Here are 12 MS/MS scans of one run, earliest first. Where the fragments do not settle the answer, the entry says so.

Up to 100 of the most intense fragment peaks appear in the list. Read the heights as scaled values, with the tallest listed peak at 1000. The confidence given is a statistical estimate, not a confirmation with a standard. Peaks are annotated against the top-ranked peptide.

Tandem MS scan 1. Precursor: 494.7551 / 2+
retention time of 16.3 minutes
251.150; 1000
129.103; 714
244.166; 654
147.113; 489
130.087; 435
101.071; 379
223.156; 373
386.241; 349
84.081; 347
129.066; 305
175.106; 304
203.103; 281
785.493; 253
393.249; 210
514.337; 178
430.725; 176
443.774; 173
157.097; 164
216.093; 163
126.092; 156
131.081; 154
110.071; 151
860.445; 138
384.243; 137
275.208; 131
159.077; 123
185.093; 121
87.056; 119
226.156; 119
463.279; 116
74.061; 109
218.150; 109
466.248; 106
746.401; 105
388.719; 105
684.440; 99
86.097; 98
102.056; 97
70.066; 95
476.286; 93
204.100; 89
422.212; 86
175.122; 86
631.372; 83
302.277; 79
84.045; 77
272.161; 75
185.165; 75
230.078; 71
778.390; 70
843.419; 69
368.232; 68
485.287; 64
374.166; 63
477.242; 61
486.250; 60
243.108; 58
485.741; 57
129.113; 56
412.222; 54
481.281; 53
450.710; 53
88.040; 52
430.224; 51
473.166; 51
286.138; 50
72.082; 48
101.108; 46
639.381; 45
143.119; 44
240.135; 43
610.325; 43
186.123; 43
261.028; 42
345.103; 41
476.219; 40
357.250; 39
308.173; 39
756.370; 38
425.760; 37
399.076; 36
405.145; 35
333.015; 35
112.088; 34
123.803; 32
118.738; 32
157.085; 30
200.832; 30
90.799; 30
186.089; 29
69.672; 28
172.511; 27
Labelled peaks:
immonium Q-NH3 84.05
immonium K-NH3 84.08
immonium L/I 86.10
immonium N 87.06
immonium D 88.04
a2 101.07
immonium K 101.11
b2 129.07
y1-H2O 129.10
y1-NH3 130.09
y1 147.11
b3 243.11
y2 275.21
internal NDD 345.10
y7-NH3++ 422.21
y7++ 430.73
y8++ 466.25
b5 473.17
precursor-NH3++ 486.25
y5 631.37
y6 746.40
y7-NH3 843.42
y7 860.45
Match: GANDDQIKK (prob. 90%)
PTMs: none
Measured neutral mass: 987.496 Da

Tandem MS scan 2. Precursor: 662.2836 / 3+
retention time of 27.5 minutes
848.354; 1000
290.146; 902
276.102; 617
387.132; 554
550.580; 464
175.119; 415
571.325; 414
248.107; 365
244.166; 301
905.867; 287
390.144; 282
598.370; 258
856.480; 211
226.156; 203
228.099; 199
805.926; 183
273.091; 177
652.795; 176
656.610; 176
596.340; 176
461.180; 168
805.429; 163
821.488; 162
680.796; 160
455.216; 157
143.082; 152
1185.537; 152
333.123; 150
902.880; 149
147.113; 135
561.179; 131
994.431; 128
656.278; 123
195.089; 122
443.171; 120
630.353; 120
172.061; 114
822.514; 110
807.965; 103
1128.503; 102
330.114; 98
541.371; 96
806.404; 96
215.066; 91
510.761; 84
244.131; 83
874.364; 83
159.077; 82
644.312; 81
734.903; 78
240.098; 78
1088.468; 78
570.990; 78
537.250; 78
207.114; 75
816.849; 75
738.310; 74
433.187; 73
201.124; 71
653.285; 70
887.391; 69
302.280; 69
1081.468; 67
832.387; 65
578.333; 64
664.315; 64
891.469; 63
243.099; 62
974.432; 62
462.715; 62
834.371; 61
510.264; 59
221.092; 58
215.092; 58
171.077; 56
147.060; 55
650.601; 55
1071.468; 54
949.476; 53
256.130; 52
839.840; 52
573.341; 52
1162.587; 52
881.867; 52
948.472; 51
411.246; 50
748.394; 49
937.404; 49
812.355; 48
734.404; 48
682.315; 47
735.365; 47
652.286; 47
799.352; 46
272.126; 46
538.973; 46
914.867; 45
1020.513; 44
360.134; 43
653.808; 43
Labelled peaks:
y1 175.12
b2 221.09
y2 290.15
y7++ 462.72
y15+++ 550.58
precursor-H2O+++ 656.28
precursor-NH3+++ 656.61
y11++ 682.32
y15-NH3++ 816.85
b16-NH3++ 839.84
b16++ 848.35
y16-NH3++ 874.36
y17-NH3++ 902.88
b17++ 905.87
Match: YGDGGGDRGPERESFDDR (prob. 75%)
Measured neutral mass: 1983.829 Da

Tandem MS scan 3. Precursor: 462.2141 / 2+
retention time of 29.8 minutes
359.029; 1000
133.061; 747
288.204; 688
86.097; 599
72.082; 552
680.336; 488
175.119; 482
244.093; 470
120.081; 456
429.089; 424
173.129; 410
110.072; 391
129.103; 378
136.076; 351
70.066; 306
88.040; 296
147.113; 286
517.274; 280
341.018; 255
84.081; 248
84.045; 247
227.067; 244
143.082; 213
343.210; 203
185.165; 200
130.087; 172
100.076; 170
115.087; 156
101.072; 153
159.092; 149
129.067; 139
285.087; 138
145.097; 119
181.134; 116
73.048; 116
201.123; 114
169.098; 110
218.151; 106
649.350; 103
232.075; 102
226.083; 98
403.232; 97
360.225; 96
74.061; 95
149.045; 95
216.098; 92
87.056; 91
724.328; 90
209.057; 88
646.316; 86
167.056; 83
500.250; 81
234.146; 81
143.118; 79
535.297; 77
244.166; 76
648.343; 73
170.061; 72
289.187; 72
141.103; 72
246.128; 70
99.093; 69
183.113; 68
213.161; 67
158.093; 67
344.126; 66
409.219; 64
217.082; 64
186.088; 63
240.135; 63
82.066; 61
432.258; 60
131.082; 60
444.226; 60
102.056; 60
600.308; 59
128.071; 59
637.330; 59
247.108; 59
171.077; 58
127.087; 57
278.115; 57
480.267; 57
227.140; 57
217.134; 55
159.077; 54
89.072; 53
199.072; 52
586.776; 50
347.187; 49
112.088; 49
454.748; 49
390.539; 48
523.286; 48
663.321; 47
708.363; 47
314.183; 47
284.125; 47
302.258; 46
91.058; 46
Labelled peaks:
immonium Q-NH3 84.05
immonium L/I 86.10
immonium N 87.06
a1 88.04
immonium Q 101.07
immonium R-NH3 112.09
immonium Y 136.08
y1-NH3 158.09
y1 175.12
a2 216.10
b2-H2O 226.08
b2-NH3 227.07
b2 244.09
y2 288.20
y3 403.23
y4-NH3 500.25
y4 517.27
y5 680.34
Match: DQYNDLR (prob. 85%)
PTMs: none
Measured neutral mass: 922.414 Da

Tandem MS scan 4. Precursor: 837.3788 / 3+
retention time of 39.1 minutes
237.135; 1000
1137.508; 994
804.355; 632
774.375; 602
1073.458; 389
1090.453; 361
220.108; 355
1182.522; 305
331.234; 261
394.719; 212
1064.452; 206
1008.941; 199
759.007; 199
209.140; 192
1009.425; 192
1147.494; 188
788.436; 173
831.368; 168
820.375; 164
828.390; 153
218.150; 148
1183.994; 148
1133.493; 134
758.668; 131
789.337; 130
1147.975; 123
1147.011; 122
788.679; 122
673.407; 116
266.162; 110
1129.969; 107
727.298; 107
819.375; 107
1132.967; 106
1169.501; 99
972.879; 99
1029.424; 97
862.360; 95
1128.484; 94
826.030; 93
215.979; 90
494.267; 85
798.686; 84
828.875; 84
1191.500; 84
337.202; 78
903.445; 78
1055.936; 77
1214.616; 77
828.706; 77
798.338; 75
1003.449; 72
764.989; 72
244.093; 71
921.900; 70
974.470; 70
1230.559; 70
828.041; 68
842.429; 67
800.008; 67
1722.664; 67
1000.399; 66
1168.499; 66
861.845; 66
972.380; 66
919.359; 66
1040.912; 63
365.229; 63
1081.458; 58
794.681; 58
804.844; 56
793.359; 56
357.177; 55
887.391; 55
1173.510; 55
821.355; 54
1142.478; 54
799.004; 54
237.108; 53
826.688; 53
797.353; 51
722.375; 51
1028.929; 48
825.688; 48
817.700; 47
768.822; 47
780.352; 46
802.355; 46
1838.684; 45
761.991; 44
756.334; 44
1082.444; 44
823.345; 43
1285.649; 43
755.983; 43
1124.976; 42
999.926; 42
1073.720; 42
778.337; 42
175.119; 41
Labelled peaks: none
Match: unknown
Measured neutral mass: 2509.115 Da

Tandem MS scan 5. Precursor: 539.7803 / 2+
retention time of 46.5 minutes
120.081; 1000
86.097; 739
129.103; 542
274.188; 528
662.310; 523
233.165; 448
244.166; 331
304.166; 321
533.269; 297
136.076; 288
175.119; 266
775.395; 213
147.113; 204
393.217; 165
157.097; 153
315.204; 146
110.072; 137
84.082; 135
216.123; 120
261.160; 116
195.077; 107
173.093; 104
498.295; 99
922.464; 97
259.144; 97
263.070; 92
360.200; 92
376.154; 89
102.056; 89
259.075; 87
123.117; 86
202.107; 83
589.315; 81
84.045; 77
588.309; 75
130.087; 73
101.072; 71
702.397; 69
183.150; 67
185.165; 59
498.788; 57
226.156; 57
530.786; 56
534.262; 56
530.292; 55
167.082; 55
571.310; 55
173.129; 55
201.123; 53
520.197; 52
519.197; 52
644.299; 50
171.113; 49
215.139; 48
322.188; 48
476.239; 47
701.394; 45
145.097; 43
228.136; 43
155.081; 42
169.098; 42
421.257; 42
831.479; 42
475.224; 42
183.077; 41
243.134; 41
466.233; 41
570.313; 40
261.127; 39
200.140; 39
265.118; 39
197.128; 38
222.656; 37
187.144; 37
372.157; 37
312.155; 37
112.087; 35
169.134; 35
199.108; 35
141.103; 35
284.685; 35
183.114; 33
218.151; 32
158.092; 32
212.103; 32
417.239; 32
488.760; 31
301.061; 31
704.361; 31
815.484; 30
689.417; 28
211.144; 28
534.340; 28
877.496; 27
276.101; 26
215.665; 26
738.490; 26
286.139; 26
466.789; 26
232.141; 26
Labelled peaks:
immonium E-H2O 84.05
immonium L/I 86.10
immonium E 102.06
immonium R-NH3 112.09
immonium F 120.08
a2 129.10
b2 157.10
y1-NH3 158.09
y1 175.12
internal IE-CO 215.14
internal FI-CO 233.17
internal IE 243.13
internal FI 261.16
y2 274.19
b3 304.17
y5 533.27
y6-H2O 644.30
y6 662.31
y7 775.40
y8 922.46
Match: GVFIEGSDVR (prob. 95%)
PTMs: none
Measured neutral mass: 1077.546 Da

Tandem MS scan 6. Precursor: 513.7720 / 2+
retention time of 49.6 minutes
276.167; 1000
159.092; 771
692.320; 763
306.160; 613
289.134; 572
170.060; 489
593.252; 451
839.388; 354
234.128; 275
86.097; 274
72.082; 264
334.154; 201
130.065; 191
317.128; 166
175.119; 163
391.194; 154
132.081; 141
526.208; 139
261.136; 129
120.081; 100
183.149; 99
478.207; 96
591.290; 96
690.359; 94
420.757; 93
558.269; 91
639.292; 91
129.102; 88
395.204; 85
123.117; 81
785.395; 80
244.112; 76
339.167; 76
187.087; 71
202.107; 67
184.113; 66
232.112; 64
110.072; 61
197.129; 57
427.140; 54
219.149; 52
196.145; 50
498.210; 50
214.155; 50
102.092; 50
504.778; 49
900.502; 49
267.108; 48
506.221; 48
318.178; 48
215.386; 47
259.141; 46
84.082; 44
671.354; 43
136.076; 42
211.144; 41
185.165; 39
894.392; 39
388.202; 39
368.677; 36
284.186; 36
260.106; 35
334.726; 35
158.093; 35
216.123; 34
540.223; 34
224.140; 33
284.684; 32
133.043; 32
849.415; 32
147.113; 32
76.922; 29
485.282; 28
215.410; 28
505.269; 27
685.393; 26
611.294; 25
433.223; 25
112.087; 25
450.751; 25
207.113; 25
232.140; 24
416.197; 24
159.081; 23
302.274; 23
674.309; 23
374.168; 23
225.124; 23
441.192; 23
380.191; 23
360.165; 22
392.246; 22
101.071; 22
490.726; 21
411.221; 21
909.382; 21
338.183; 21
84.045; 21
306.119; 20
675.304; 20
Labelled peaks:
immonium Q-NH3 84.05
immonium L/I 86.10
a1 101.07
immonium R-NH3 112.09
immonium Y 136.08
y1-NH3 158.09
y1 175.12
a2 214.16
b2-H2O 224.14
b2-NH3 225.12
y2 338.18
b3-NH3 339.17
y3 395.20
y4 558.27
y5 671.35
y6 785.40
Match: QLNLYGYR (prob. 90%)
PTMs: none
Measured neutral mass: 1025.529 Da
Likely interfering peptide: VC[Carbamidomethyl]EHIPIVLC[Carbamidomethyl]GNK, 3+, precursor 513.60. Ions: y1 147.11, b2 260.11, y3 318.18, y4 478.21, b4 526.21, y5 591.29, b5 639.29, y6 690.36, y8 900.50

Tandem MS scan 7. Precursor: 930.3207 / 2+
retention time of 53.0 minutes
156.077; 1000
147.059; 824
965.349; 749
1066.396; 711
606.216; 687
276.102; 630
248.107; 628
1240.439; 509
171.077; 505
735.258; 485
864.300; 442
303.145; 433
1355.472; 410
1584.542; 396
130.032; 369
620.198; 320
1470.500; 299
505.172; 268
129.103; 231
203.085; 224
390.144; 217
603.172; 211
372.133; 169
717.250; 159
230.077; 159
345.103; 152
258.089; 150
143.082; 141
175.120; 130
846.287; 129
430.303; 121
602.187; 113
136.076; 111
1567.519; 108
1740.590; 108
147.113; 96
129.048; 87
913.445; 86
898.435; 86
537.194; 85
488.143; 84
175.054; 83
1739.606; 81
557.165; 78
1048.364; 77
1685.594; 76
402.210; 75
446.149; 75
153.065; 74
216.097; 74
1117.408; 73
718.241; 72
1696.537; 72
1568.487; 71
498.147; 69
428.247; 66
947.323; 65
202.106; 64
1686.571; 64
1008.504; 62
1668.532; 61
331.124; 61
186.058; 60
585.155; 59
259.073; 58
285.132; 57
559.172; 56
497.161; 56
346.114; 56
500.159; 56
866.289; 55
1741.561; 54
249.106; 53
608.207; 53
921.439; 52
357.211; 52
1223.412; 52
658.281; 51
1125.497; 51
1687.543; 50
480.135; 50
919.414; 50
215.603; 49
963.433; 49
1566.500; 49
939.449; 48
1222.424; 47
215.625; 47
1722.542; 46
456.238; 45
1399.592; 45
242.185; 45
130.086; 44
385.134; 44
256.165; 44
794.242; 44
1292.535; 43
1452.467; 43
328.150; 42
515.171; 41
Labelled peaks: none
Match: not identified
Measured neutral mass: 1858.627 Da

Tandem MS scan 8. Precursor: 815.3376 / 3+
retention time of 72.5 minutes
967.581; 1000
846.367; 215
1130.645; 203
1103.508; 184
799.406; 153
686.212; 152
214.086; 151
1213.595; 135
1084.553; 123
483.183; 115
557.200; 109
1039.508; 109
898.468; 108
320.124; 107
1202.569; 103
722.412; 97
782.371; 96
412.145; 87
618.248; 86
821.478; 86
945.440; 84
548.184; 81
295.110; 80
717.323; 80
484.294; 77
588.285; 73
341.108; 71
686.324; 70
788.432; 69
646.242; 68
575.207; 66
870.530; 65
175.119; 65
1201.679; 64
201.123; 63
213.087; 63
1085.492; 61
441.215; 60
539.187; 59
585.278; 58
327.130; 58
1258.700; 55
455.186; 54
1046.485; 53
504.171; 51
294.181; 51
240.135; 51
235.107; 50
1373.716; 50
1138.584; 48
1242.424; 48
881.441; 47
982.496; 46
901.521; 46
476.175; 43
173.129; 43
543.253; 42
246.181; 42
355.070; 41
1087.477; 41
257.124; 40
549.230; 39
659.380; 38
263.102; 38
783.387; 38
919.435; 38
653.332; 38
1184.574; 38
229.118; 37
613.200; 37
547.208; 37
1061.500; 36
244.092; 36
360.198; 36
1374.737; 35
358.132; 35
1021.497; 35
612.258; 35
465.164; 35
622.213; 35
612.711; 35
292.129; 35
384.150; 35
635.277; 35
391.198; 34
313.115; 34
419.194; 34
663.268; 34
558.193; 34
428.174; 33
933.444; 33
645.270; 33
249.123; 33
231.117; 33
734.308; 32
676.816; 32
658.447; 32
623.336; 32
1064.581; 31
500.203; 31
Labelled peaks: none
Match: not identified
Measured neutral mass: 2442.991 Da

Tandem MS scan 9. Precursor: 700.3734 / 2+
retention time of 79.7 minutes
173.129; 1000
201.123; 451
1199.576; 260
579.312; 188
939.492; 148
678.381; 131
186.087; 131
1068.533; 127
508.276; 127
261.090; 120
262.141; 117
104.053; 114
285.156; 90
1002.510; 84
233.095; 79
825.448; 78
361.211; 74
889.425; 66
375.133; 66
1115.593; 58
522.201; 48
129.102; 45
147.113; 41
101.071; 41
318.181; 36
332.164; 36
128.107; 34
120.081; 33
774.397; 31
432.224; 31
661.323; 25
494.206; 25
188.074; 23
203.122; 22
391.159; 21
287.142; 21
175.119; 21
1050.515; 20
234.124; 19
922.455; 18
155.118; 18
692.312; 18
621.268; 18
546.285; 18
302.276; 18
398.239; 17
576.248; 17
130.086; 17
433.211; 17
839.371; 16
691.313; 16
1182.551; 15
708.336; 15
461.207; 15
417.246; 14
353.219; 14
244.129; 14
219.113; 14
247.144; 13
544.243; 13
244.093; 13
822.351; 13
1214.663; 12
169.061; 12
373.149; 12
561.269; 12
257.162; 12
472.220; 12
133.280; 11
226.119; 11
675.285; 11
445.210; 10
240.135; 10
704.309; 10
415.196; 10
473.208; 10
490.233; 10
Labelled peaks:
b2-NH3 169.06
y1 175.12
b2 186.09
a3 257.16
b3 285.16
b4 398.24
y3 417.25
y4 546.29
y6 774.40
y7 889.43
y8 1002.51
y9 1115.59
y10 1214.66
Match: ANVLLDLDELER (prob. 90%)
PTMs: none
Measured neutral mass: 1398.732 Da
Likely interfering peptide: TVMENFVAFVDK, 2+, precursor 700.35. Ions: y1 147.11, b2 201.12, y2 262.14, b3 332.16, y3 361.21, b4 461.21, y4 508.28, y5 579.31, y6 678.38, y7 825.45, y8 939.49, y9 1068.53, y10 1199.58

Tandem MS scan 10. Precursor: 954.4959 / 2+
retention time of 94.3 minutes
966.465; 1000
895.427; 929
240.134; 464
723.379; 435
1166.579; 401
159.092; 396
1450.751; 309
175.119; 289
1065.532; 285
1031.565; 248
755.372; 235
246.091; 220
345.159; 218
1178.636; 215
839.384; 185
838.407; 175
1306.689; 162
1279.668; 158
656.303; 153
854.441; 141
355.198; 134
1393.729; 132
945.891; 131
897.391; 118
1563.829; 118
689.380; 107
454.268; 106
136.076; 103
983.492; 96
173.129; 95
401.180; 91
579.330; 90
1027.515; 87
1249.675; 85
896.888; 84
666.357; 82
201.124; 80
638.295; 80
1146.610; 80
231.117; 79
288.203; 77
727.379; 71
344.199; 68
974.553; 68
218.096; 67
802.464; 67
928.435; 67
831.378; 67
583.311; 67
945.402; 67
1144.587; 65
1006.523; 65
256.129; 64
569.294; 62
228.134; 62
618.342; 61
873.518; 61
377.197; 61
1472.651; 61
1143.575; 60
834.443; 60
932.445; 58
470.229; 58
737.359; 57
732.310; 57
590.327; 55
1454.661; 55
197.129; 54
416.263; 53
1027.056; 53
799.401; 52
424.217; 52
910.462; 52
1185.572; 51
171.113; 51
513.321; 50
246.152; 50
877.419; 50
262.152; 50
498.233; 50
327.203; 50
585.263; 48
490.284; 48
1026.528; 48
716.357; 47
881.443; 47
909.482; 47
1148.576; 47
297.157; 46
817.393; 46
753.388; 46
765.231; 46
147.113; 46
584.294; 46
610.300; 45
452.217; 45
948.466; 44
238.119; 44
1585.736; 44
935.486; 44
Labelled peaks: none
Match: unknown
Measured neutral mass: 1906.977 Da
Part of the spectrum fits: VDWPSAVVEGGSSGSGLLTVAGDGSYQLR, 3+, precursor 955.47. Ions: y1 175.12, y2 288.20, b3 401.18, y3 416.26, b4 498.23, b5 585.26, b6 656.30, y5 666.36, y6 723.38, b7 755.37, y7 838.41, b8 854.44, y8 895.43, y9 966.47, y10 1065.53, y11 1166.58, y12 1279.67

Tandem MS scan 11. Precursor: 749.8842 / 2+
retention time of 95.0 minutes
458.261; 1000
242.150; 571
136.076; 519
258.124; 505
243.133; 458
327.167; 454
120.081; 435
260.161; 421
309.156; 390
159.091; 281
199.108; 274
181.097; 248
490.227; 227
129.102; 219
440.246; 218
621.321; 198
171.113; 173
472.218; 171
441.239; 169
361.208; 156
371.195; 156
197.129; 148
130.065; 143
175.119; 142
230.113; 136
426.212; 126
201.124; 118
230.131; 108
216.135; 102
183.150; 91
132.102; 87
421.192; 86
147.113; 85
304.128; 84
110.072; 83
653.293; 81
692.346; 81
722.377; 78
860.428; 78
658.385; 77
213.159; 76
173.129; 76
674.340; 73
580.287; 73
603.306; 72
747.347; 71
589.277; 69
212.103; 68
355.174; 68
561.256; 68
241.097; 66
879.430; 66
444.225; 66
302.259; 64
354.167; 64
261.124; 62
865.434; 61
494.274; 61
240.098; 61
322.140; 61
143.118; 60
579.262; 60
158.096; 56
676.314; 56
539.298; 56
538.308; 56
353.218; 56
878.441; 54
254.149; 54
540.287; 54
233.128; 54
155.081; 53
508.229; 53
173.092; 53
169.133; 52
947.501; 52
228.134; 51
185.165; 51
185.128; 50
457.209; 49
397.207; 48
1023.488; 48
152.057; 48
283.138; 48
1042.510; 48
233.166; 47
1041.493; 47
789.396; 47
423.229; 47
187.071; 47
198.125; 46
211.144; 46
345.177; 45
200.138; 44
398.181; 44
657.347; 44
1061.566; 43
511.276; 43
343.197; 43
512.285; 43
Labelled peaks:
y1 132.10
immonium Y 136.08
immonium W 159.09
a2 230.13
y2-H2O 242.15
y2-NH3 243.13
b2 258.12
y2 260.16
internal YSA-H2O 304.13
internal PTQ-H2O 309.16
internal YSA 322.14
internal PTQ 327.17
y3-H2O 343.20
y3 361.21
y4-H2O 440.25
y4-NH3 441.24
y4 458.26
internal YPTQ 490.23
b5-H2O 539.30
y5 621.32
b7-H2O 789.40
b8-H2O 860.43
b8 878.44
b9-H2O 1023.49
Match: WALSVYSAYPTQL (prob. 95%)
PTMs: none
Measured neutral mass: 1497.754 Da

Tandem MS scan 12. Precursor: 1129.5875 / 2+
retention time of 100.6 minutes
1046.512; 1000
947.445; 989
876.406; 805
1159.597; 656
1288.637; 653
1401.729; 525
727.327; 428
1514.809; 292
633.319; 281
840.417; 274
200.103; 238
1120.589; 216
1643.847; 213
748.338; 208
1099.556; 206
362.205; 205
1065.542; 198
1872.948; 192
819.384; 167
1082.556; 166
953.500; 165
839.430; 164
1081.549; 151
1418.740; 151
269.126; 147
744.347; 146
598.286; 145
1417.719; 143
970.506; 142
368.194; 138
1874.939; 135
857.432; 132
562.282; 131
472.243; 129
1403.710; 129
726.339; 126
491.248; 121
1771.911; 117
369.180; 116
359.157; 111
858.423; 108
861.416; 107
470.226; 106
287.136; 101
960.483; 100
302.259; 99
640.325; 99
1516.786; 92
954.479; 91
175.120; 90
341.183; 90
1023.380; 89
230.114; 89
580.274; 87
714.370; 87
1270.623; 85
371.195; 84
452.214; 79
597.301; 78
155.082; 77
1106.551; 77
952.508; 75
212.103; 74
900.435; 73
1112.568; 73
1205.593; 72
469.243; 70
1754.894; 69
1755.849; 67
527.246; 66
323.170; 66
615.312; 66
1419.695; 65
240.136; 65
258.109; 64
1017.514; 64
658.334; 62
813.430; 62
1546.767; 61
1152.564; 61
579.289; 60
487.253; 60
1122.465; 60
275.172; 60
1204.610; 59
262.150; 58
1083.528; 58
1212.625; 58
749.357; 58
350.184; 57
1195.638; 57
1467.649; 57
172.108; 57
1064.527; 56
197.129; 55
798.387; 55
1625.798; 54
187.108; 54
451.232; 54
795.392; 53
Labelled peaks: none
Match: no reliable match
Measured neutral mass: 2257.160 Da

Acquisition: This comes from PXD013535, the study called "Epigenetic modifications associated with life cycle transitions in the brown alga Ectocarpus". organism=Ectocarpus siliculosus. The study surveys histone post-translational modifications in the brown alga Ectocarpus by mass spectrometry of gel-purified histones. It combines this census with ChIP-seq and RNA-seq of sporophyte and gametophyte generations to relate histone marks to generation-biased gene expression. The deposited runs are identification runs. Conditions of this sample: strain: Ec32; material: histones from isolated nuclei; extract: acid-extracted histones, SDS-PAGE gel band, protease digest. The protease used was trypsin. Acquired on Q Exactive HF-X with HCD.